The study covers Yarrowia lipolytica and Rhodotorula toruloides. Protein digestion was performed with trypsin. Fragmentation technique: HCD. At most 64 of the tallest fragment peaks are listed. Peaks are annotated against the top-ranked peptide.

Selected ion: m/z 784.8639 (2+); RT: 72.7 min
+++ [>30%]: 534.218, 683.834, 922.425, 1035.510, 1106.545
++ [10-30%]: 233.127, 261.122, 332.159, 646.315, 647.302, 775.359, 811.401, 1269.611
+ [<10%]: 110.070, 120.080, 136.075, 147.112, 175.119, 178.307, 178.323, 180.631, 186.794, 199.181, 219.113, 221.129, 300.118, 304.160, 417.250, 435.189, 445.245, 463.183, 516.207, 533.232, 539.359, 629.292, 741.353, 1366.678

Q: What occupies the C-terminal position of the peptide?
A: Arginine [R].

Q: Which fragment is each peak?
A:
175.12: y1
304.16: y2
533.23: y4
646.32: y5
775.36: y6
922.43: y7
1035.51: y8
1106.55: y9
1269.61: y10
1366.68: y11
683.83: y11 2+
741.35: y12 2+
300.12: b3
463.18: b4
534.22: b5
647.30: b6
516.21: b5-H2O
629.29: b6-H2O
435.19: a4
233.13: internal-PY-CO
261.12: internal-PY
332.16: internal-PYA
445.25: internal-PYAI
120.08: immonium F
136.08: immonium Y

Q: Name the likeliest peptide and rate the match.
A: SDPYAIFELNDER
Confidence: 99%
Lower-ranked matches: none in contention

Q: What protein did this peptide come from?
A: BY PROTMAP: gi|647397055|emb|CDR39823.1| RHTO0S04e10198g1_1 [Rhodosporidium toruloides] (FGENESH: predicted gene_1.416, A0A0K3C7T5, Rhodotorula toruloides), residues 1132 to 1144; it is shared, with other genes numbering 2.